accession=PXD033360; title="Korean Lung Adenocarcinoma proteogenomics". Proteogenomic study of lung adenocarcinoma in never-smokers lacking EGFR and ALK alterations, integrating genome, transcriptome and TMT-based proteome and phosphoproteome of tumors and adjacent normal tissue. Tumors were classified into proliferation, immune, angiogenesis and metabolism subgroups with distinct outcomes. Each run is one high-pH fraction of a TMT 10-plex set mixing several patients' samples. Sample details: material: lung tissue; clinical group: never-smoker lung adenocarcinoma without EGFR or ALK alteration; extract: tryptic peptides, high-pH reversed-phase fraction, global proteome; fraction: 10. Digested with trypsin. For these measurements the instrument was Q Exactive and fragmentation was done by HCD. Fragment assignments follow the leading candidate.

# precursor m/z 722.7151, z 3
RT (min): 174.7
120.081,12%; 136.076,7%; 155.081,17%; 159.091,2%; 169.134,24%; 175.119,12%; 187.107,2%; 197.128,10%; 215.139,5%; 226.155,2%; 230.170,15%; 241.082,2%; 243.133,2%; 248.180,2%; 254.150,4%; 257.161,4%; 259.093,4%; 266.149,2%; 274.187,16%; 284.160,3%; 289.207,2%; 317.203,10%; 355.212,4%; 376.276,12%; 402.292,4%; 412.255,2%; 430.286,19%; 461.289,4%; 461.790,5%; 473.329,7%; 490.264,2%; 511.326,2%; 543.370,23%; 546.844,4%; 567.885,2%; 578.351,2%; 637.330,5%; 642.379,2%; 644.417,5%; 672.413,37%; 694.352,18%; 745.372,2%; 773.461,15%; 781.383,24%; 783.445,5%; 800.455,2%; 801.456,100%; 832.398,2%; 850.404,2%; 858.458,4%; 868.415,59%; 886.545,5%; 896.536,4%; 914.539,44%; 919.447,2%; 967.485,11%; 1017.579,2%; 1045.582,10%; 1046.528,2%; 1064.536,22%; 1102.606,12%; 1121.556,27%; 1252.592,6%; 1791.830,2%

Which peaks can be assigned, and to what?
ion	m/z
y_1 +R	175.119
y_2 +V	274.187
y_4 +SE	490.264
y_5 +F	637.330
y_6 +G	694.352
y_7 +S	781.383
y_8 +S	868.415
y_9 +V	967.485
y_10 +P	1064.536
y_11 +G	1121.556
y_12 +M	1252.592
b_1 +[+229.1629]-S	317.203
b_2 +I	430.286
b_3 +L	543.370
b_4 +E	672.413
b_5 +E	801.456
b_6 +L	914.539
b_7 +M	1045.582
b_8 +G	1102.606
y_2-NH3	257.161
y_8-H2O	850.404
y_10-H2O	1046.528
b_5-H2O	783.445
b_6-H2O	896.536
a_1	289.207
a_2	402.292
a_4	644.417
a_5	773.461
a_6	886.545
a_7	1017.579
int(GP)	155.081
int(PV-CO)	169.134
int(VS)	187.107
int(PV)	197.128
int(LE-CO)	215.139
int(EE-H2O)	241.082
int(LE)	243.133
int(GPV)	254.150
int(EE)	259.093
int(PVS-H2O)	266.149
int(PVS)	284.160
immonium F	120.081
cleaved tag	230.170

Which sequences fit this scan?
[+229.1629]-SILEELMGPVSSGFSEVR, confident

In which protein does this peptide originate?
Protein Niban 1 (NIBAN1, Q9BZQ8), residues 349 to 366.

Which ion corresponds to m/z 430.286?
For m/z 430.286, the assignment is b_2: the first 2 residues (SI), charge 1+.

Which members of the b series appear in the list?
b1, b2, b3, b4, b5, b6, b7 and b8.